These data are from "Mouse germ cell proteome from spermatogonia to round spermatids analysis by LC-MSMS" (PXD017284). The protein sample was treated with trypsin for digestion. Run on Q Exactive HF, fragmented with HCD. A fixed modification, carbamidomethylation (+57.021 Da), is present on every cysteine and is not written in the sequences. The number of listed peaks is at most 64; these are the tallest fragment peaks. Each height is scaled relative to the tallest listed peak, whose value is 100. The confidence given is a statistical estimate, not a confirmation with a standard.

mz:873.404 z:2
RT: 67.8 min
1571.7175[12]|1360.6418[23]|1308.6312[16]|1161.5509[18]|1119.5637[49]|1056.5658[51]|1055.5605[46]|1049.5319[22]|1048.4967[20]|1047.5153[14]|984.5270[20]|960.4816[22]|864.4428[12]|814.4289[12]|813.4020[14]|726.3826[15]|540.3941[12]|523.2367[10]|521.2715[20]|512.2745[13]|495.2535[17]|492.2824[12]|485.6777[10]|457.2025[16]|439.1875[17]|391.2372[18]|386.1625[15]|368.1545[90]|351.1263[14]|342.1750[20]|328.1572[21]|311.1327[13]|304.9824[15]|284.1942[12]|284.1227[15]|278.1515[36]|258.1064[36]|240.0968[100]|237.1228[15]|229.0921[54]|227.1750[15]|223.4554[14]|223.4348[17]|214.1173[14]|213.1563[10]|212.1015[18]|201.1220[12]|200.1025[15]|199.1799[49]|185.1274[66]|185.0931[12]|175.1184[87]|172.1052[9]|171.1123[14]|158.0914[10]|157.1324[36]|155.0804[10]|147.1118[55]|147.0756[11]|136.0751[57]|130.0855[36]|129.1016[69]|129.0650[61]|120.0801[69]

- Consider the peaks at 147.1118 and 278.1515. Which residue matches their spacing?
  That is a gap of 131.0397, so it matches methionine (M) (residue mass 131.0405).

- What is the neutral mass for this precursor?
  Using (m/z − 1.00728) × 2, the mass is 1744.793 Da.

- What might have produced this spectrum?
    EQQAQNSFSSFTLMK (confidence 99%)

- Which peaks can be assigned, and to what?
    240.0968 b2-H2O
  368.1545 b3-H2O
  129.1016 y1-H2O
  120.0801 imm. F
  147.1118 y1
  278.1515 y2
  258.1064 b2
  130.0855 y1-NH3
  1360.6418 y12
  960.4816 y8
  328.1572 int(QQA)
  391.2372 y3
  1161.5509 y10
  439.1875 b4-H2O
  457.2025 b4
  726.3826 y6
  386.1625 b3
  1047.5153 y9
  813.4020 y7
  492.2824 y4

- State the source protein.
  N-acetyl-D-glucosamine kinase (Nagk, Q9QZ08), residues 292 to 306.

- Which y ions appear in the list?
  y1, y2, y3, y4, y6, y7, y8, y9, y10 and y12.